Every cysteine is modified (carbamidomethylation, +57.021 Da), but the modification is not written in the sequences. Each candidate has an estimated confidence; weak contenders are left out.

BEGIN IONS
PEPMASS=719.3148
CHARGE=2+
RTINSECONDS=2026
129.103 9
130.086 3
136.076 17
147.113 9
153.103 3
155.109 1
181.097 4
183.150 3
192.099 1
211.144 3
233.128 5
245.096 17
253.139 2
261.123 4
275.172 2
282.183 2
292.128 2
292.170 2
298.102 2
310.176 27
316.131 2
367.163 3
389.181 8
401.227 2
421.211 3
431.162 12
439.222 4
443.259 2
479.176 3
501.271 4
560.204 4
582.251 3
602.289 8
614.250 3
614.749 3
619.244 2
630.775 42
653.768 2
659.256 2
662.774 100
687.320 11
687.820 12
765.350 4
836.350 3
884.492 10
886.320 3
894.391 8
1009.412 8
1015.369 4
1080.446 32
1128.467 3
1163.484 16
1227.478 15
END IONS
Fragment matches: 662.774 is y10(2+); 630.775 is y10-64(2+); 1080.446 is y8; 310.176 is y2; 245.096 is internal PM[+15.9949]; 136.076 is Imm-Y; 1163.484 is y9-64; 1227.478 is y9; 687.820 is prec-64(2+) isotope; 431.162 is internal PM[+15.9949]AD; 687.320 is prec-64(2+); 147.113 is y1; 129.103 is y1-18; 602.289 is y4; 1009.412 is y7; 894.391 is y6; 765.350 is y5; 560.204 is internal PM[+15.9949]ADE; 439.222 is y3; 582.251 is y9-64(2+); 836.350 is b7; 1128.467 is b9; 211.144 is b2; 614.749 is y9(2+) isotope; 183.150 is a2; 421.211 is y3-18; 614.250 is y9(2+); 130.086 is y1-17; 479.176 is internal ADEY; 619.244 is internal YYEY; 316.131 is internal PM[+15.9949]A; 653.768 is y10-18(2+)
Candidates, best first:
  IPM[+15.9949]ADEYYEYK (prob. 0.99)
Formula: C66H92N12O22S | Intensity explained: 85% | Bond coverage: 10 of 10 | Protein match: Protein FAM13C (FAM13C, Q8NE31) | Protein positions: 553-563 | Residues the ladder does not order: none

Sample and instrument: The biological material was derived from Homo sapiens. Digestion: trypsin. Ion dissociation was performed by HCD.